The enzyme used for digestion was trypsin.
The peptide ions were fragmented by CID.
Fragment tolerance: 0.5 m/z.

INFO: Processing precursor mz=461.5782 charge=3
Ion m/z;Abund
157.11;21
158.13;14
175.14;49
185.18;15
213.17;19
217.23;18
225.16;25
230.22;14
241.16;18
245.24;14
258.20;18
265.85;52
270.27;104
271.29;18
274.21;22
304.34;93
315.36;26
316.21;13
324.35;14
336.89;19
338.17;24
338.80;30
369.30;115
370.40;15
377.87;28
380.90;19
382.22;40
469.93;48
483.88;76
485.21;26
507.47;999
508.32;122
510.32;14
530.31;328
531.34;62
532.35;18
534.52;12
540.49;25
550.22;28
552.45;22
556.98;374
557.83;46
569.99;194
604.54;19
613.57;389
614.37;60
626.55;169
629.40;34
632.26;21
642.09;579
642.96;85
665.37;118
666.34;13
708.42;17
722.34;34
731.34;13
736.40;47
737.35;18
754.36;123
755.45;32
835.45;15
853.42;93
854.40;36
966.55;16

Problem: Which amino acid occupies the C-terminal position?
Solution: Residue: arginine (R).

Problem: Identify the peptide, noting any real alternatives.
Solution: MLGHDEAVLLER, probability 0.99

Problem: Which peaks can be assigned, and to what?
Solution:
- y1, 175.14
- y2, 304.34
- y4, 530.31
- y4²⁺, 265.85
- y5, 629.40
- y5²⁺, 315.36
- y10²⁺, 569.99
- y11²⁺, 626.55
- b7, 754.36
- b7²⁺, 377.87
- b8, 853.42
- b9²⁺, 483.88
- b10²⁺, 540.49
- y1-H2O, 157.11
- b6-H2O, 665.37
- b7-H2O, 736.40
- a3, 274.21
- b6-H2O+i, 666.34
- b7-H2O+i, 737.35
- b7+i, 755.45
- b8+i, 854.40

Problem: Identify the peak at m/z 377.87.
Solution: m/z 377.87, ion b7²⁺, the first 7 residues (MLGHDEA), charge 2+.

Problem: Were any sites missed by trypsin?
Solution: It has none.

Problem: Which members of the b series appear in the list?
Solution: b7, b8, b9 and b10.

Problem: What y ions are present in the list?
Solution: y1, y2, y4, y5, y10 and y11.